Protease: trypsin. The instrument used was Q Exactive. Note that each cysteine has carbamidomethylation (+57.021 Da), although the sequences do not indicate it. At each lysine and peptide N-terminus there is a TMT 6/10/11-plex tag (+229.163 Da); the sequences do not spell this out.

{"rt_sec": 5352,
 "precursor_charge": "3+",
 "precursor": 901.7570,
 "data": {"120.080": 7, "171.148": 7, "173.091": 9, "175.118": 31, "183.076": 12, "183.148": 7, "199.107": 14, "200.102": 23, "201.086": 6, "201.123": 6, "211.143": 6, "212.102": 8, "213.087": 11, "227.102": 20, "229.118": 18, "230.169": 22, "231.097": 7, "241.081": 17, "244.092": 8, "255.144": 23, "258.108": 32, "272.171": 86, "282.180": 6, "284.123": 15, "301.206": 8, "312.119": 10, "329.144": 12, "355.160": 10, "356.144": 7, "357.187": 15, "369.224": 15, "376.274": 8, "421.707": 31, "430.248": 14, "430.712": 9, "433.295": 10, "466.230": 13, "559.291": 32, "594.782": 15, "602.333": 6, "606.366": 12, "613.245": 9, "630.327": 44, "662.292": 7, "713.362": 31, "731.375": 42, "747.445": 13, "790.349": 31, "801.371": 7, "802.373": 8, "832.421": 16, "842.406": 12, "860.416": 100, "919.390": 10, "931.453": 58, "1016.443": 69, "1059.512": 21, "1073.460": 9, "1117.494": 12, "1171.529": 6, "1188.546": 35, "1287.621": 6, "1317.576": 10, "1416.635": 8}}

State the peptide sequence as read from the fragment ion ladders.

Precursor at m/z 901.7570 and 3+, hence neutral mass 2702.249 Da.

y fragments, read from the C-terminus, starting with one water and one proton (19.018):
y1 175.118: +156.100 = R
y2 272.171: +97.053 = P
y? 662.292: +390.121 = a stretch that the mass alone does not identify
y? 790.349: +128.057 = a gap, perhaps Q, or A + G
y? 919.390: +129.041 = E
y? 1016.443: +97.053 = P
y? 1117.494: +101.051 = T
y? 1317.576: +200.082 = a gap, perhaps A + E
y? 1416.635: +99.059 = V
Mass difference, last y ion to MH+: 1286.62 = a stretch that the mass alone does not identify

b series | from N-terminus | start H+ (1.007):
b1 301.206: +300.199 = A with the terminal +229.16
b2 430.248: +129.042 = E
b3 559.291: +129.043 = E
b4 630.327: +71.036 = A
b5 731.375: +101.048 = T
b6 860.416: +129.041 = E
b7 931.453: +71.037 = A
b8 1059.512: +128.059 = Q
b9 1188.546: +129.034 = E
b10 1287.621: +99.075 = V

What the steps support is AEEATEAQEVV[gap 200.082]TPE[gap 128.057][gap 390.121]PR; they leave the rest open.

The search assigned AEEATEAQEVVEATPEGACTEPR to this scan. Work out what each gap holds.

200.082: EA, 200.080 by calculation
128.057: GA, 128.059 by calculation
390.121: C(cam)TE, 390.121 by calculation
Peptide mass: 2702.254 Da (calculated).

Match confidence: high
Labelled peaks:
m/z 860.416: b6
m/z 272.171: y2
m/z 1016.443: y9
m/z 931.453: b7
m/z 630.327: b4
m/z 731.375: b5
m/z 1188.546: b9
m/z 258.108: int QE
m/z 559.291: b3
m/z 790.349: y7
m/z 175.118: y1
m/z 713.362: b5-H2O
m/z 255.144: y2-NH3
m/z 200.102: int AQ
m/z 230.169: tag ion
m/z 1059.512: b8
m/z 227.102: int PE
m/z 229.118: int EV
m/z 832.421: a6
m/z 284.123: int PEG
m/z 430.248: b2
m/z 199.107: int TP
m/z 1117.494: y10
m/z 329.144: int EAQ
m/z 183.076: int EA-H2O
m/z 842.406: b6-H2O
m/z 213.087: int TE-H2O
m/z 919.390: y8
m/z 355.160: int PEGA
m/z 1317.576: y12
m/z 173.091: int AT
m/z 1416.635: y13
m/z 301.206: b1
m/z 231.097: int TE
m/z 662.292: y5
m/z 1171.529: b9-NH3
m/z 201.123: int EV-CO
m/z 201.086: int EA
m/z 1287.621: b10
m/z 602.333: a4